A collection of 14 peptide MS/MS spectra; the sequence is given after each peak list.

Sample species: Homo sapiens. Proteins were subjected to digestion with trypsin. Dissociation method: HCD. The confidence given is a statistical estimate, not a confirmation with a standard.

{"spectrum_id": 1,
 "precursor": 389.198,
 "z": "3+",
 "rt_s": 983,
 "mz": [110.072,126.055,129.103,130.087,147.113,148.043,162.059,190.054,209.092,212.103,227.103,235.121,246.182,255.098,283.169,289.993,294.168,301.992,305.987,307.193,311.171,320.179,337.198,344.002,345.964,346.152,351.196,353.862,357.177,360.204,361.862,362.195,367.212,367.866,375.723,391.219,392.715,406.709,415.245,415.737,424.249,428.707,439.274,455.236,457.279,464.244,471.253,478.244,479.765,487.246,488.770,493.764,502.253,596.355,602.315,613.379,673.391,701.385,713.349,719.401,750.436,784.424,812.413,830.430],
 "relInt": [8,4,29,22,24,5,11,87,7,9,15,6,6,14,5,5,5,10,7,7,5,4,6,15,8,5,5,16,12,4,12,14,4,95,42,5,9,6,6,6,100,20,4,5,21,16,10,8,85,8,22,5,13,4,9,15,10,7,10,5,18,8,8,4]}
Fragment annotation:
- y1 +K, 147.11
- y2 +V, 246.18
- y4 +PN, 457.28
- y5 +R, 613.38
- y5(2+), 307.19
- y6 +H, 750.44
- y6(2+), 375.72
- y7(2+) +P, 424.25
- y7(3+), 283.17
- y8(2+) +E, 488.77
- b1 +(+42.01)-M(+15.99), 190.05
- y1-H2O, 129.10
- y1-NH3, 130.09
- y5-NH3, 596.36
- y6-NH3(2+), 367.21
- y7-NH3(2+), 415.74
- y8-H2O(2+), 479.77
- b2-CH4SO, 255.10
- b5-H2O(2+), 346.15
- a1, 162.06
- p-CH4SO(3+), 367.87
- EP-H2O internal, 209.09
- PN internal, 212.10
- EP internal, 227.10
- PH internal, 235.12
- HR internal, 294.17
- PNV internal, 311.17
- PHR internal, 391.22
- PHRPN internal, 602.32
- PHRPNV internal, 701.39
- Imm-H, 110.07
Potential peptides:
1. (+42.01)-M(+15.99)EPHRPNVK 99%
Matched intensity: 71%
From protein: Indoleamine 2,3-dioxygenase 2 (IDO2, Q6ZQW0)
Location: 1-9

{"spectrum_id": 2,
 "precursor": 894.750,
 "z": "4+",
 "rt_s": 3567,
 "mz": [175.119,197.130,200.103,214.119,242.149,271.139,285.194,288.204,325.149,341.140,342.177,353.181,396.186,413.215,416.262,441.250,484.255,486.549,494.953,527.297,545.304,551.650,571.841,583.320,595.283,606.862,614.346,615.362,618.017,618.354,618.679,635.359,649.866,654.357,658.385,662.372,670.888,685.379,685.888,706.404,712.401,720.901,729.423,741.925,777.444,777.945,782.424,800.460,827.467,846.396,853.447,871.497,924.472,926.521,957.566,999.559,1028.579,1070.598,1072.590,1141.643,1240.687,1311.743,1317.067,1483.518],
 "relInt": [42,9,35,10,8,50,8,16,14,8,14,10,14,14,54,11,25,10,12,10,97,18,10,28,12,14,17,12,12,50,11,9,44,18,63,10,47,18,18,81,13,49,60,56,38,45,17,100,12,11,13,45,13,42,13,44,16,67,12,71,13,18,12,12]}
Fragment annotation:
- y1 +R, 175.12
- y2 +L, 288.20
- y3 +Q, 416.26
- y4 +E, 545.30
- y5 +L, 658.39
- y6 +A, 729.42
- y7 +A, 800.46
- y8 +A, 871.50
- y9 +Q, 999.56
- y10 +A, 1070.60
- y11 +A, 1141.64
- y12 +V, 1240.69
- y13 +A, 1311.74
- b13(2+), 606.86
- b14(2+) +Q, 670.89
- b15(2+) +A, 706.40
- b16(2+) +A, 741.93
- b17(2+) +A, 777.44
- b20(2+) +VQA, 926.52
- y4-H2O, 527.30
- y6-NH3, 712.40
- y16-H2O(2+), 782.42
- b14-NH3(2+), 662.37
- PV internal, 197.13
- AQ internal, 200.10
- AAA internal, 214.12
- QL internal, 242.15
- AAQ internal, 271.14
- AAQA internal, 342.18
- b17(2+) isotope, 777.95
Potential peptides:
1. LPVSLAGHPVVAAQAAAVQAAAAQAAVAAQAAALEQLR isolated at M+1 90%
Matched intensity: 68%
From protein: AT-rich interactive domain-containing protein 3A (ARID3A, Q99856)
Location: 413-450

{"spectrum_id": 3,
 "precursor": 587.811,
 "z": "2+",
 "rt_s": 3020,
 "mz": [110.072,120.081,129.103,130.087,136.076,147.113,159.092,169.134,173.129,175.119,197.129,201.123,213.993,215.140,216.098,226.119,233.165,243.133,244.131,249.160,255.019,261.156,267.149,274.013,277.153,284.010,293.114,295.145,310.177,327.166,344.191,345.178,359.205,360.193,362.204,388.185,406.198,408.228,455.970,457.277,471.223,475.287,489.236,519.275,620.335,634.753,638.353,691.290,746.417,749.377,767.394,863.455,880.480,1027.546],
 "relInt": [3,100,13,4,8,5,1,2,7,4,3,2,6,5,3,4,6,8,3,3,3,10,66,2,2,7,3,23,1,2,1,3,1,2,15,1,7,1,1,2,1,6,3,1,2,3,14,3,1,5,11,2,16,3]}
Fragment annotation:
- y1 +K, 147.11
- y2 +N, 261.16
- y3 +T, 362.20
- y4 +L, 475.29
- y5 +Y, 638.35
- y6 +E, 767.39
- y7 +L, 880.48
- y8 +F, 1027.55
- b2 +FF, 295.15
- b3 +L, 408.23
- y1-H2O, 129.10
- y1-NH3, 130.09
- y2-NH3, 244.13
- y3-H2O, 344.19
- y3-NH3, 345.18
- y4-H2O, 457.28
- y5-H2O, 620.34
- y6-H2O, 749.38
- y7-NH3, 863.46
- a2, 267.15
- LT-H2O internal, 197.13
- LT internal, 215.14
- TN internal, 216.10
- LE internal, 243.13
- YL-CO internal, 249.16
- YL internal, 277.15
- EY internal, 293.11
- LEY-H2O internal, 388.19
- LEY internal, 406.20
- Imm-F, 120.08
- Imm-Y, 136.08
Potential peptides:
1. FFLEYLTNK 99%
Matched intensity: 84%
From protein: Coiled-coil domain-containing protein 121 (CCDC121, Q6ZUS5)
Location: 38-46

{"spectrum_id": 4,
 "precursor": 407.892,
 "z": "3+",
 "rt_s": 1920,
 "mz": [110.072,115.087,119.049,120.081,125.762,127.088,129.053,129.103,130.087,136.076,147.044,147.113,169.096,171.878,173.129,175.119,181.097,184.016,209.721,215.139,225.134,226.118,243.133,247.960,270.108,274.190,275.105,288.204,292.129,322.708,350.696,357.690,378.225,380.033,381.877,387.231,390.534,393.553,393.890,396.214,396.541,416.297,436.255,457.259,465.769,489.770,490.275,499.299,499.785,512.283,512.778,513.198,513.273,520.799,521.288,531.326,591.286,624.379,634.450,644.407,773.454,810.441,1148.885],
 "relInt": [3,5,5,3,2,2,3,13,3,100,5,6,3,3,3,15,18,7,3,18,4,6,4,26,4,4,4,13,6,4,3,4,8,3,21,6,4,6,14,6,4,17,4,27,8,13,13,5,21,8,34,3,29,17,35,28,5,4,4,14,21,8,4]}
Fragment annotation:
- y1 +R, 175.12
- y2 +L, 288.20
- y3 +K, 416.30
- y4 +D, 531.33
- y5 +I, 644.41
- y5(2+), 322.71
- y6 +E, 773.45
- y6(2+), 387.23
- y7(2+) +R(+0.98), 465.77
- b2 +YQ, 292.13
- y6-H2O(2+), 378.23
- y7-NH3(2+), 457.26
- y8-H2O(2+), 520.80
- y8-NH3(2+), 521.29
- b2-NH3, 275.11
- EI-CO internal, 215.14
- EI internal, 243.13
- Imm-Y, 136.08
Potential peptides:
1. YQR(+0.98)EIDKLR 98%
Matched intensity: 50%
From protein: Desmoplakin (DSP, P15924)
Location: 1935-1943

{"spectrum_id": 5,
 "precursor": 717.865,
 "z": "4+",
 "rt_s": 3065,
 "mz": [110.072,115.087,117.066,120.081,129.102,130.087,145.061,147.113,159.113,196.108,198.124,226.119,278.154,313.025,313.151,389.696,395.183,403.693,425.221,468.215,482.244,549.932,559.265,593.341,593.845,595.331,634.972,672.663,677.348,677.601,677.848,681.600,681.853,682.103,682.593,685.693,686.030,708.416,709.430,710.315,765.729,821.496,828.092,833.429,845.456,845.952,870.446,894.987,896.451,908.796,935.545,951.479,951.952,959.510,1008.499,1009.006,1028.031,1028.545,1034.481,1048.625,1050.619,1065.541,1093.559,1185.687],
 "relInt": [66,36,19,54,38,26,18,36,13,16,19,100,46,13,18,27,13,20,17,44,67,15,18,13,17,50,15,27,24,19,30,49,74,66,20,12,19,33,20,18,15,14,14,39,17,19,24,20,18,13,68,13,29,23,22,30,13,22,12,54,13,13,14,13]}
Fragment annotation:
- y1 +K, 147.11
- y2 +M, 278.15
- y3 +F, 425.22
- y4 +G, 482.24
- y5 +L, 595.33
- y6 +L, 708.42
- y7 +L, 821.50
- y8 +N, 935.55
- y9 +L, 1048.63
- y10 +H, 1185.69
- y10(2+), 593.34
- y15(2+), 845.46
- y16(2+) +V, 894.99
- y17(2+) +E, 959.51
- y18(2+) +H, 1028.03
- y18(3+), 685.69
- y22(3+), 833.43
- y24(4+) +PQ, 681.60
- b2 +GS, 145.06
- y1-H2O, 129.10
- y1-NH3, 130.09
- a2, 117.07
- PQ-CO internal, 198.12
- PQ internal, 226.12
- SPQ internal, 313.15
- Imm-H, 110.07
- Imm-F, 120.08
- y10(2+) isotope, 593.85
- y24(4+) isotope, 681.85
- y24(4+) 2nd isotope, 682.10
- y18(3+) isotope, 686.03
- y15(2+) isotope, 845.95
Potential peptides:
1. GSPQSVQEHEVTSQTSHLNLLLGFMK isolated at M+1 90%
Matched intensity: 64%
From protein: TNF receptor-associated factor 1 (TRAF1, Q13077)
Location: 99-124

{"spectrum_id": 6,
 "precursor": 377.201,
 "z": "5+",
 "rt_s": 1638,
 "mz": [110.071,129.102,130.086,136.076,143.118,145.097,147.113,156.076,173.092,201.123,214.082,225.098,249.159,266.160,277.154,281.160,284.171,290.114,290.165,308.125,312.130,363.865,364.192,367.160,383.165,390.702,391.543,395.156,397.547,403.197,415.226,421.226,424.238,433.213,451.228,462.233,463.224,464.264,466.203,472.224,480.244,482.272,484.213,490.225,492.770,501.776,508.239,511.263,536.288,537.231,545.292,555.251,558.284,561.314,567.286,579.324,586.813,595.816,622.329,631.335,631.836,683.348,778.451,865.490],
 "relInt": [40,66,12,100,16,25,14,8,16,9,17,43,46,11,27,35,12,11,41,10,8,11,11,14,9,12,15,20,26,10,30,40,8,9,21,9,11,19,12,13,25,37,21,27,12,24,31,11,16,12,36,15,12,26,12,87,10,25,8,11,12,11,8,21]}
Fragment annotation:
- y1 +K, 147.11
- y2 +H, 284.17
- y4 +PT, 482.27
- y5 +P, 579.32
- y5(2+), 290.17
- y7 +AK, 778.45
- y8 +S, 865.49
- y9(2+) +H, 501.78
- y10(2+) +S, 545.29
- y10(3+), 363.87
- y11(2+) +T, 595.82
- y11(3+), 397.55
- y12(2+) +A, 631.34
- y12(3+), 421.23
- b2 +YL, 277.15
- b5 +SSG, 508.24
- y1-H2O, 129.10
- y1-NH3, 130.09
- y2-H2O, 266.16
- y4-H2O, 464.26
- y5-H2O, 561.31
- y5-H2O(2+), 281.16
- y8-H2O(2+), 424.24
- y9-H2O(2+), 492.77
- y10-H2O(2+), 536.29
- y11-H2O(2+), 586.81
- y12-H2O(2+), 622.33
- b5-H2O, 490.23
- a2, 249.16
- a5, 480.24
- AT-CO internal, 145.10
- AT internal, 173.09
- LS internal, 201.12
- SH internal, 225.10
- SHS internal, 312.13
- SHSA internal, 383.17
- Imm-H, 110.07
- Imm-Y, 136.08
- y12(2+) isotope, 631.84
Potential peptides:
1. YLSSGIATSHSAKPPTHK 99%
Matched intensity: 75%
From protein: StAR-related lipid transfer protein 3 (STARD3, Q14849)
Location: 360-377

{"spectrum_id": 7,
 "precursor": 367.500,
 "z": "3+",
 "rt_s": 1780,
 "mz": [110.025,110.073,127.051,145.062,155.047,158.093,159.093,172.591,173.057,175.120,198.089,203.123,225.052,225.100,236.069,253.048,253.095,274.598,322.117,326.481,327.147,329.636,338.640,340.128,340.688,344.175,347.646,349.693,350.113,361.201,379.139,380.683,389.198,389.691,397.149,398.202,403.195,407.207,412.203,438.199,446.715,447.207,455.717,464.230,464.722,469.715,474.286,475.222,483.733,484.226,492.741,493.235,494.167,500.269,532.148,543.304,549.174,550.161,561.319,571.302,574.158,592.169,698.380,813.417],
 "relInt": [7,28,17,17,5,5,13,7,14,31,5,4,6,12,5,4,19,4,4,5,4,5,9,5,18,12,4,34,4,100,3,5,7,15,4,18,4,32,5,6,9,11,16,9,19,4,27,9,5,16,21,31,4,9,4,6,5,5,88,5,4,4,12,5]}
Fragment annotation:
- y1 +R, 175.12
- y2 +W, 361.20
- y3 +L, 474.29
- y4 +S, 561.32
- y5 +H, 698.38
- y5(2+), 349.69
- y6(2+) +D, 407.21
- y7(2+) +N(+0.98), 464.72
- y8(2+) +G, 493.24
- b2 +DG, 173.06
- y1-NH3, 158.09
- y2-NH3, 344.18
- y2-NH3(2+), 172.59
- y4-H2O, 543.30
- y5-H2O(2+), 340.69
- y6-H2O(2+), 398.20
- y7-H2O(2+), 455.72
- y8-H2O(2+), 484.23
- b2-H2O, 155.05
- a2, 145.06
- HS internal, 225.10
- DH internal, 253.10
- DHS-H2O internal, 322.12
- DHS internal, 340.13
- Imm-H, 110.07
- Imm-W, 159.09
Potential peptides:
1. DGN(+0.98)DHSLWR 98%
Matched intensity: 71%
From protein: Complement C2 (C2, P06681)
Location: 511-519

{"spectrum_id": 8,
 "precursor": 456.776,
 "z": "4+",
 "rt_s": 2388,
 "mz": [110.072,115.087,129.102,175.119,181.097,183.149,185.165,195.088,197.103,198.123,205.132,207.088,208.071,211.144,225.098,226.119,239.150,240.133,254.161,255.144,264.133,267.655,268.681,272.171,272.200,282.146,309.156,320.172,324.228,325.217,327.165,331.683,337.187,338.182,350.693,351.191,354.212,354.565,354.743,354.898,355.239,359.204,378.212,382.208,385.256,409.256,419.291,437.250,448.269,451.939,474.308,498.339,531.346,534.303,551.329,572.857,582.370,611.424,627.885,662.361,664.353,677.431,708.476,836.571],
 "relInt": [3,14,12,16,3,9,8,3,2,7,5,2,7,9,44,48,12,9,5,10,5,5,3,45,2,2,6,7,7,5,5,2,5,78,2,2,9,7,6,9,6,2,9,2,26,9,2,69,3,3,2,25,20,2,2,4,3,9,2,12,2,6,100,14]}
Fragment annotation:
- y1 +R, 175.12
- y2 +P, 272.17
- y3 +I, 385.26
- y4 +I, 498.34
- y5 +L, 611.42
- y6 +P, 708.48
- y6(2+), 354.74
- y7 +K, 836.57
- y9(2+) +PQ, 531.35
- y9(3+), 354.57
- b2 +SH, 225.10
- b3 +L, 338.18
- b4 +V, 437.25
- b5 +P, 534.30
- b5(2+), 267.66
- b6 +Q, 662.36
- b6(2+), 331.68
- b7(2+) +T, 382.21
- y2-H2O, 254.16
- y2-NH3, 255.14
- y8-NH3(2+), 474.31
- y10-H2O(2+), 572.86
- b2-H2O, 207.09
- b3-H2O, 320.17
- a2, 197.10
- a4, 409.26
- PL-CO internal, 183.15
- PQ-CO internal, 198.12
- PL internal, 211.14
- PQ internal, 226.12
- PQT-H2O internal, 309.16
- PLI internal, 324.23
- PQT internal, 327.17
- PQK internal, 354.21
- PQKPLI internal, 677.43
- Imm-H, 110.07
- y9(3+) isotope, 354.90
Potential peptides:
1. SHLVPQTPQKPLIIPR 99%
Matched intensity: 83%
From protein: Leucine-rich repeat transmembrane neuronal protein 4 (LRRTM4, Q86VH4)
Location: 371-386

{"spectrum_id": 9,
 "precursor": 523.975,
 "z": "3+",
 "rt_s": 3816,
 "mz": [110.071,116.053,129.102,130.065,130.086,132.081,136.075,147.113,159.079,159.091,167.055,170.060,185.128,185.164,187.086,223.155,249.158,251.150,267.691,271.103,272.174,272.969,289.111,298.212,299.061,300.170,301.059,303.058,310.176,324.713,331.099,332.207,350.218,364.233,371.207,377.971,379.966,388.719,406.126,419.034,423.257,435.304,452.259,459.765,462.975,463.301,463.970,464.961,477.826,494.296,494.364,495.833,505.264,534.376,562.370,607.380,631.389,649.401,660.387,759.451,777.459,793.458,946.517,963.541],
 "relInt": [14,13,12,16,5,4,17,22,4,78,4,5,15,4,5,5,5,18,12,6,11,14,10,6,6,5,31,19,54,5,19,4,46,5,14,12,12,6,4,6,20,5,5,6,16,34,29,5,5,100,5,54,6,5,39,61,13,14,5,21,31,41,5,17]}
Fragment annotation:
- y1 +K, 147.11
- y2 +Y, 310.18
- y3 +L, 423.26
- y4 +A, 494.30
- y5 +I, 607.38
- y6 +W, 793.46
- b3 +VLH, 350.22
- b4 +L, 463.30
- b5 +V, 562.37
- b6 +S, 649.40
- b7 +Q, 777.46
- b8 +W, 963.54
- y1-H2O, 129.10
- y1-NH3, 130.09
- y6-NH3(2+), 388.72
- b3-H2O, 332.21
- b6-H2O, 631.39
- b7-H2O, 759.45
- b8-NH3, 946.52
- a2, 185.16
- a4, 435.30
- a5, 534.38
- IA internal, 185.13
- LH-CO internal, 223.16
- LH internal, 251.15
- WI-CO internal, 272.17
- IAL internal, 298.21
- WI internal, 300.17
- LHL internal, 364.23
- WIA internal, 371.21
- Imm-H, 110.07
- Imm-Y, 136.08
- Imm-W, 159.09
Potential peptides:
1. VLHLVSQWIALYK 99%
Matched intensity: 68%
From protein: Rap guanine nucleotide exchange factor 5 (RAPGEF5, Q92565)
Location: 147-159

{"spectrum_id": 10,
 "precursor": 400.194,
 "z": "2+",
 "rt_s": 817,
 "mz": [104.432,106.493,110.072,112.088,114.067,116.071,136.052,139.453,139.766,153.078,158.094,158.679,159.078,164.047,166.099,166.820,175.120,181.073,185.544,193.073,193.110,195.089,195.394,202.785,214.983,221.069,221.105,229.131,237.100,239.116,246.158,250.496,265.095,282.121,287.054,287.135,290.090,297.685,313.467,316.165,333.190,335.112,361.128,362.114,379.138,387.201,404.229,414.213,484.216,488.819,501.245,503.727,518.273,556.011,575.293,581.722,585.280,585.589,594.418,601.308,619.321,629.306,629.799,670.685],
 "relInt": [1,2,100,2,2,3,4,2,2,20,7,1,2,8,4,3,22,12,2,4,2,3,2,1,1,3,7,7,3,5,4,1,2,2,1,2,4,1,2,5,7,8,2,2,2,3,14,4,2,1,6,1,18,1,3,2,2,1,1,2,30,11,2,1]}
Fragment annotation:
- y1 +R, 175.12
- y2 +A, 246.16
- y3 +S, 333.19
- y4 +A, 404.23
- y5 +N, 518.27
- y6 +T, 619.32
- b1 +(+43.01)-H, 181.07
- b2 +T, 282.12
- y1-NH3, 158.09
- y2-NH3, 229.13
- y3-NH3, 316.17
- y4-NH3, 387.20
- y5-NH3, 501.25
- y6-H2O, 601.31
- b3-NH3, 379.14
- a1, 153.08
- AS internal, 159.08
- Imm-H, 110.07
- Imm-R-NH3, 112.09
Potential peptides:
1. (+43.01)-HTNASAR 99%
Matched intensity: 68%
From protein: Actin-related protein 2/3 complex subunit 2 (ARPC2, O15144)
Location: 231-237

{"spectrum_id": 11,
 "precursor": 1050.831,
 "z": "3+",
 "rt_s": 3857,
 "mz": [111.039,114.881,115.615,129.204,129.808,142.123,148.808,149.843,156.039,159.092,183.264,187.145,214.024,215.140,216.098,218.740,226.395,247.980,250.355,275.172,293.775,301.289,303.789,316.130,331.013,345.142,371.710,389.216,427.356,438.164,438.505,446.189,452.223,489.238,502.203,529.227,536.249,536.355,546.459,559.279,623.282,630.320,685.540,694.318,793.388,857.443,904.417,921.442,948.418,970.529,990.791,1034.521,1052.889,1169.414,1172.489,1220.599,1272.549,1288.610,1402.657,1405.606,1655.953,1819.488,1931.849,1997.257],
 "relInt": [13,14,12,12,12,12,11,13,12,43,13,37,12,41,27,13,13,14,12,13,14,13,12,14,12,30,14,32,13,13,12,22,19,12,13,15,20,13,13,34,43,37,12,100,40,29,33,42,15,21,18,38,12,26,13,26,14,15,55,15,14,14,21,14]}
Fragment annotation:
- y2 +QK, 275.17
- y3 +N, 389.22
- y4 +M(+15.99), 536.25
- y5 +S, 623.28
- y6 +A, 694.32
- y7 +V, 793.39
- y8 +Q, 921.44
- y9 +L, 1034.52
- y10 +W, 1220.60
- b2 +IT, 215.14
- b5 +SQE, 559.28
- b12, 1288.61
- b13 +N, 1402.66
- y6-CH4SO, 630.32
- y8-CH4SO, 857.44
- y8-NH3, 904.42
- y8-H2O(2+), 452.22
- y9-CH4SO, 970.53
- a2, 187.15
- SQ internal, 216.10
- EW internal, 316.13
- SQE internal, 345.14
- TSQE internal, 446.19
- HSYN internal, 502.20
- PSTNE internal, 529.23
- Imm-W, 159.09
Potential peptides:
1. ITSQEISAAHSYNPSTNEWLQVASM(+15.99)NQK 90%
Matched intensity: 62%
From protein: Kelch-like protein 42 (KLHL42, Q9P2K6)
Location: 263-290

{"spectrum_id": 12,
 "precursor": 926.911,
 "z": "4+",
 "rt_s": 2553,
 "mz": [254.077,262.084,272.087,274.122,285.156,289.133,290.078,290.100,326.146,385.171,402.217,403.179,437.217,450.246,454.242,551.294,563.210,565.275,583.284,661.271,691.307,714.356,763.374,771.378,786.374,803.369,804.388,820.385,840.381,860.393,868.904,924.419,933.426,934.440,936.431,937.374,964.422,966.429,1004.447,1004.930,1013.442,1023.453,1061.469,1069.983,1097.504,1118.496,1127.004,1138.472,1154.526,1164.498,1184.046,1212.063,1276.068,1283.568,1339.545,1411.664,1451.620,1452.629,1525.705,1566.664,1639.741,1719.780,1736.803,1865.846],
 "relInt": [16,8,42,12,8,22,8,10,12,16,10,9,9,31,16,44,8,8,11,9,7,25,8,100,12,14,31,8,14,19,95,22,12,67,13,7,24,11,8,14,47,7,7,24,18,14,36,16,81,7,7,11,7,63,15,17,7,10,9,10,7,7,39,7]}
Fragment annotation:
- y4, 450.25
- y5 +T, 551.29
- y6 +Y, 714.36
- y7 +G, 771.38
- y8 +Y, 934.44
- y9 +Y, 1097.50
- y10 +G, 1154.53
- y11 +E, 1283.57
- y12 +K, 1411.66
- y13 +N, 1525.71
- y14 +N, 1639.74
- y14(2+), 820.39
- y15 +P, 1736.80
- y15(2+), 868.90
- y16 +E, 1865.85
- y16(2+), 933.43
- y17(2+) +C(+57.02), 1013.44
- y18(2+) +L, 1069.98
- y19(2+) +N, 1127.00
- y21(2+) +GL, 1212.06
- b3 +DSS, 290.10
- b4 +L, 403.18
- b5 +C(+57.02), 563.21
- b9, 1138.47
- b12 +GSG, 1339.55
- b13 +L, 1452.63
- b14 +N, 1566.66
- b15(2+) +L, 840.38
- y15-NH3, 1719.78
- y15-NH3(2+), 860.39
- y17-NH3(2+), 1004.93
- y18-NH3(2+), 1061.47
- y19-NH3(2+), 1118.50
- b3-H2O, 272.09
- b4-H2O, 385.17
- b12-H2O(2+), 661.27
- C(+57.02)E-CO internal, 262.08
- LC(+57.02) internal, 274.12
- GLN internal, 285.16
- C(+57.02)E internal, 290.08
- PNN internal, 326.15
- PNNK internal, 454.24
- PNNKE internal, 583.28
Potential peptides:
1. DSSLC(+57.02)K(+43.01)LC(+57.02)MGSGLNLC(+57.02)EPNNKEGYYGYTGAFR 95%
Matched intensity: 80%
From protein: Serotransferrin (TF, P02787)
Location: 510-541

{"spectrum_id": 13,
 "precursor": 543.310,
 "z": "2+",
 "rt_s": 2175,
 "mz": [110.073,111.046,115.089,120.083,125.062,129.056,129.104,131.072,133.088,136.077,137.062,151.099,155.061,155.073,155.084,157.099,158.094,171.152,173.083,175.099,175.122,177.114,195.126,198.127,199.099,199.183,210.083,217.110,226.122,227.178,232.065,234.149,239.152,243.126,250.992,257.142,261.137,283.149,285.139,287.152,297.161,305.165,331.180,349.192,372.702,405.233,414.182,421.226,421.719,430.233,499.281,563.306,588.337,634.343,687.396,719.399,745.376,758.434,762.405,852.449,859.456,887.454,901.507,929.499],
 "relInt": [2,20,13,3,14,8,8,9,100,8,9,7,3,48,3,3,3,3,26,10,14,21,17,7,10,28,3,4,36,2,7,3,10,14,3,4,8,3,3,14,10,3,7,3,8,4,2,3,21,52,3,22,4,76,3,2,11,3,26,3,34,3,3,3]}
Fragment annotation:
- y1 +R, 175.12
- y3 +VM, 405.23
- y5 +GT, 563.31
- y6 +A, 634.34
- y7 +Q, 762.41
- y8 +P, 859.46
- y8(2+), 430.23
- b2 +LI, 227.18
- y1-NH3, 158.09
- y7-NH3, 745.38
- y7-H2O(2+), 372.70
- y8-H2O(2+), 421.23
- y8-NH3(2+), 421.72
- a2, 199.18
- PQA internal, 297.16
Potential peptides:
1. LIPQAGTVMR 90%
Matched intensity: 38%
From protein: Bridge-like lipid transfer protein family member 2 (BLTP2, Q14667)
Location: 1362-1371

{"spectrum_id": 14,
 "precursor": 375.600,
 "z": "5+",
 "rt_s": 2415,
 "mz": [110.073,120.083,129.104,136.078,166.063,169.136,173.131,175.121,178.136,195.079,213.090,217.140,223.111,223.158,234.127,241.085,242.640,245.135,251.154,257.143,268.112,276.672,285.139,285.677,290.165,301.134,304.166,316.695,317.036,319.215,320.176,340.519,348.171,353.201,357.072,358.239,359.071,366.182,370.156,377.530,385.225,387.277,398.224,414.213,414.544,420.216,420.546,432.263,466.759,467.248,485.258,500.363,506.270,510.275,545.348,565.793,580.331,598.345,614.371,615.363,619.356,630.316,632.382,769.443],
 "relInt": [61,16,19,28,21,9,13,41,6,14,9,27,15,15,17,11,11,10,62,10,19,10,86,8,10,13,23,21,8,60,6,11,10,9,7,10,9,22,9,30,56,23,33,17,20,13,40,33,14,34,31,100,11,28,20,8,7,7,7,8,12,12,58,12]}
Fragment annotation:
- y1 +R, 175.12
- y2 +E, 304.17
- y3 +K, 432.26
- y4 +L, 545.35
- y5 +S, 632.38
- y5(2+), 316.70
- y6 +H, 769.44
- y6(2+), 385.23
- y7(2+) +Y, 466.76
- y8(2+) +S, 510.28
- y8(3+), 340.52
- b2 +FH, 285.14
- b3 +I, 398.22
- b4 +S, 485.26
- b5 +L, 598.35
- y5-H2O, 614.37
- y9-H2O(2+), 565.79
- y10-NH3(2+), 630.32
- b4-H2O, 467.25
- b4-H2O(2+), 234.13
- b5-H2O, 580.33
- a2, 257.14
- HI-CO internal, 223.16
- HI internal, 251.15
- YH internal, 301.13
- Imm-H, 110.07
- Imm-F, 120.08
- Imm-Y, 136.08
Potential peptides:
1. FHISLQESYHSLKER 99%
Matched intensity: 55%
From protein: Testis-specific protein TEX28 (TEX28, O15482)
Location: 215-229